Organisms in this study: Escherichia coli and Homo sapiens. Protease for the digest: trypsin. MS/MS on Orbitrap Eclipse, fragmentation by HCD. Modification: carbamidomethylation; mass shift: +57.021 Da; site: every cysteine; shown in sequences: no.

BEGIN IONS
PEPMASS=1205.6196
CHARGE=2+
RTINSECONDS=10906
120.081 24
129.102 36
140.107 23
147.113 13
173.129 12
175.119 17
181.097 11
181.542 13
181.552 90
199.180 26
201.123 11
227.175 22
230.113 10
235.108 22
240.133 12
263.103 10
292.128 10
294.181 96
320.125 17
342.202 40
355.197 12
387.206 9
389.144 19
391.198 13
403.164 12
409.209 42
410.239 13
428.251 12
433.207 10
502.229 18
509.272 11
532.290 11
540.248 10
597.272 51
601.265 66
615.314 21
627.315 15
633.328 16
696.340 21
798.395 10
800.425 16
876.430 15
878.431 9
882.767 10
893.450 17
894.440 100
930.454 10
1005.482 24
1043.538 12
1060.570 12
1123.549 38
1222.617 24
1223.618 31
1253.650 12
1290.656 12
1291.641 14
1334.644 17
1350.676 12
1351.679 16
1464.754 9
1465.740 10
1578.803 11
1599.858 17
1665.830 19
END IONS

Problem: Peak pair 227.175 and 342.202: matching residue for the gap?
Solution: The two peaks differ by 115.027; this matches aspartate (D), residue mass 115.027.

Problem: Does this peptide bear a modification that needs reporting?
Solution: Yes, it has deamidation on N20.

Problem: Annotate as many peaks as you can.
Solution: y1 +K = 147.11; y2 +F = 294.18; y3 +N[+0.9840] = 409.21; y4 +M = 540.25; y5 +G = 597.27; y6 +V = 696.34; y8 +PT = 894.44; y10 +TQ = 1123.55; y11 +V = 1222.62; y12 +Q = 1350.68; b2 +LL = 227.18; b3 +D = 342.20; b6 +FGS = 633.33; b10 = 1060.57; y1-H2O = 129.10; y3-H2O = 391.20; y8-H2O = 876.43; b6-H2O = 615.31; b9-NH3 = 930.45; b10-NH3 = 1043.54; a2 = 199.18; int. SL-CO = 173.13; int. SL = 201.12; int. TQ = 230.11; int. DF-CO = 235.11; int. DF = 263.10; int. FGS = 292.13; int. DFG = 320.13; int. PTVG = 355.20; int. VGMN[+0.9840] = 403.16; int. LSNL = 428.25; int. LDFG = 433.21; int. PTVGMN[+0.9840] = 601.27; F immonium = 120.08; y11 13C = 1223.62; y12 13C = 1351.68

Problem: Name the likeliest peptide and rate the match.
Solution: LLDFGSLSNLQVTQPTVGMN[+0.9840]FK, 99%

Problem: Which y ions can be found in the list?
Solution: y1, y2, y3, y4, y5, y6, y8, y10, y11 and y12.

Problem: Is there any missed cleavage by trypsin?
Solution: No.

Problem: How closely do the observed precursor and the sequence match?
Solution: m/z (calc) = 1205.6198; error = -0.1 ppm.